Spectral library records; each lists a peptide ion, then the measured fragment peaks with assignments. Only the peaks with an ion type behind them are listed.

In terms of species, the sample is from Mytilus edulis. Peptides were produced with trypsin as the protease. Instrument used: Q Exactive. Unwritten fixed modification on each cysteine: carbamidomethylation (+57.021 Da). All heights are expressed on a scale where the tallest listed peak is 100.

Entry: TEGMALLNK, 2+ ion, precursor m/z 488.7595
74.0604 24 a1
84.0446 16 imm. E-H2O
84.0810 41 imm. K-NH3
86.0966 51 imm. L/I
87.0554 2 imm. N
102.0550 12 imm. E
104.0528 9 imm. M
129.1019 100 y1-H2O
130.0859 13 y1-NH3
147.1125 21 y1
203.1021 56 a2
231.0966 21 b2
243.1446 4 y2-H2O
244.1283 5 y2-NH3
260.1055 15 GMA internal
261.1544 22 y2
288.1180 11 b3
373.1893 11 GMAL internal
374.2371 11 y3
558.3597 9 y5
746.4186 23 y7
Confidence: firm

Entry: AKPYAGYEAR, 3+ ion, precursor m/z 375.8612
84.0446 6 imm. E-H2O
84.0810 21 imm. K-NH3
102.0551 5 imm. E
112.0868 3 imm. R-NH3
136.0754 100 imm. Y
158.0920 12 y1-NH3
175.1185 30 y1
179.0974 2 y3-H2O^2
200.1392 3 b2
229.1296 4 y2-NH3
246.1554 32 y2
261.1227 12 y4-NH3^2
332.1597 8 PYA internal
357.1867 7 y3-H2O
443.2283 3 b4-NH3
538.2615 9 y4
595.2814 20 y5
666.3184 9 y6
829.3821 5 y7
Confidence: firm

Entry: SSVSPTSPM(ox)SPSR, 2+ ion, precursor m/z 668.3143
104.0530 12 imm. M
159.1129 11 SV-CO internal
175.0711 9 b2
175.1187 26 y1
187.1071 36 SV internal
199.1078 16 PT internal
256.1290 65 b3-H2O
274.1386 27 b3
337.1510 8 y6-NH3^2
343.1611 8 b4-H2O
359.1998 11 y3
361.1705 11 b4
488.2316 38 y9^2
626.3195 26 y6-CH4SO
690.3167 43 y6
713.3507 12 y7-CH4SO
777.3503 35 y7
814.4005 10 y8-CH4SO
878.4008 26 y8
975.4586 100 y9
998.4816 34 y10-CH4SO
1062.4789 30 y10
Confidence: firm

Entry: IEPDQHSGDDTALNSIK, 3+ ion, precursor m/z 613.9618
129.1018 33 y1-H2O
130.0858 20 y1-NH3
147.1123 37 y1
173.0923 11 TA internal
173.1278 7 SI-CO internal
201.1230 6 SI internal
213.0860 16 PD internal
215.1383 100 a2
228.1332 6 LN internal
243.1332 48 b2
260.1958 6 y2
297.1548 11 LNS-H2O internal
315.1661 5 LNS internal
341.1447 28 PDQ internal
347.2274 18 y3
461.2688 22 y4
478.2029 20 PDQH internal
574.3587 24 y5
629.3032 6 y12^2
629.8067 7 y12^2 13C
684.8229 18 y13-NH3^2
746.4371 21 y7
750.8497 11 y14^2
790.3727 13 y15-H2O^2
790.8683 14 y15-NH3^2
799.3738 39 y15^2
799.8754 46 y15^2 13C
861.4636 8 y8
1033.5083 28 y10
1120.5483 51 y11
1257.6039 21 y12
Confidence: firm